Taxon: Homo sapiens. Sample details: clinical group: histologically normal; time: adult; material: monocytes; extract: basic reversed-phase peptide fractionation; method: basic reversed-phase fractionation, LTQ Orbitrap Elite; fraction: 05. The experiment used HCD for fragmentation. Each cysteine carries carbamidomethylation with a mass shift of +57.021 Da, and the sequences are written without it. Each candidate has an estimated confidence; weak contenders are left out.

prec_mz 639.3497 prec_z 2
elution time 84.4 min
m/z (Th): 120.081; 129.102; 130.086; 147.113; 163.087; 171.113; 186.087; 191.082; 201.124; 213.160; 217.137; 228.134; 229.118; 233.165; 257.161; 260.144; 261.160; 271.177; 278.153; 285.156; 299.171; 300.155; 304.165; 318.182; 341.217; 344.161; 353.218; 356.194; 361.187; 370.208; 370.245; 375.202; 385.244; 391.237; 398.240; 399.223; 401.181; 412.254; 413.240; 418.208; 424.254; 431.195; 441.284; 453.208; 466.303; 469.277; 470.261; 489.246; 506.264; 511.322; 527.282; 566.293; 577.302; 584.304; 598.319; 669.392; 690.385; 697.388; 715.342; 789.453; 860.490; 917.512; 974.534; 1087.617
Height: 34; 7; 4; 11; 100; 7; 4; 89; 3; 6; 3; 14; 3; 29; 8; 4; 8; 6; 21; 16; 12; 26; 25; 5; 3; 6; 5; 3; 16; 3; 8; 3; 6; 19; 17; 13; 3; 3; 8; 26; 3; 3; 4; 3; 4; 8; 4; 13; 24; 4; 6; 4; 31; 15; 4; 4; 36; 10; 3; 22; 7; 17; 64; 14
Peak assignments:
y1+: 147.11
y2+: 278.15
y3+: 391.24
y4+: 506.26
y5+: 577.30
y6+: 690.39
y7+: 789.45
y8+: 860.49
y9+: 917.51
y10+: 974.53
y11+: 1087.62
b1+: 191.08
b2+: 304.17
b3+: 361.19
b4+: 418.21
b5+: 489.25
y1-H2O+: 129.10
y1-NH3+: 130.09
y2-H2O+: 260.14
a1+: 163.09
internal LG: 171.11
internal GGA: 186.09
internal DI-CO: 201.12
internal VL: 213.16
internal LGG: 228.13
internal DI: 229.12
internal GGAV: 285.16
internal LGGA: 299.17
internal LAD: 300.16
internal GAVL: 341.22
internal VLAD: 399.22
internal LADI: 413.24
internal ADIM: 431.20
immonium F: 120.08
Sequences that fit:
- [Carbamyl]-FLGGAVLADIMK | firm, 99%
Theoretical neutral mass: 1276.6849 Da; Precursor error: -0.1 ppm; Matched intensity: 79%; Bond coverage: 11 of 11; Protein match: Actin-related protein 2 (ACTR2, P61160); Position in protein: 355-366; Precursor neutral mass: 1276.685 Da; Order not shown by the fragments: none